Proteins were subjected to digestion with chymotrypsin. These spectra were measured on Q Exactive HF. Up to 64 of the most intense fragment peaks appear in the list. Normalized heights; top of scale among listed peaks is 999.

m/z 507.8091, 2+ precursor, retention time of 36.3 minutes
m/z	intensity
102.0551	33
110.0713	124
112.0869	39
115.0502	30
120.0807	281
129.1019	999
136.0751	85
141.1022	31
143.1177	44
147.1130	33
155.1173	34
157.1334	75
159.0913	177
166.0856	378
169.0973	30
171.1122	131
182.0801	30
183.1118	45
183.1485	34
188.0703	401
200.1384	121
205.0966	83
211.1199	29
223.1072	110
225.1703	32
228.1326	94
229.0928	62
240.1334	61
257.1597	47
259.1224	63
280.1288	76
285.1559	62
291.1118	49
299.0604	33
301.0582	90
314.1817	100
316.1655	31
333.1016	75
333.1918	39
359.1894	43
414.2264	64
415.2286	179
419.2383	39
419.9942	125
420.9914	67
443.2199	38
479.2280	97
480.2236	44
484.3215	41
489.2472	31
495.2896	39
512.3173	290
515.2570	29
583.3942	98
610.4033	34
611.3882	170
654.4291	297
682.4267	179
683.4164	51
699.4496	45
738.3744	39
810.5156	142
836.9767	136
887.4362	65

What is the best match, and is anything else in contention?
RLIEVAKW
Certainty: 99%

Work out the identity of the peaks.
{"205.0966": "y1", "333.1918": "y2", "512.3173": "b4", "611.3882": "b5", "682.4267": "b6", "810.5156": "b7", "316.1655": "y2-NH3", "495.2896": "b4-NH3", "484.3215": "a4", "583.3942": "a5", "654.4291": "a6", "102.0551": "E immonium", "112.0869": "R-NH3 immonium", "159.0913": "W immonium"}

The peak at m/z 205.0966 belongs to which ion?
Identity of m/z 205.0966: y1 - the last residue (W), charge 1+.

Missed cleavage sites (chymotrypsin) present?
1 in total, after L2.

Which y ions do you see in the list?
y1 and y2.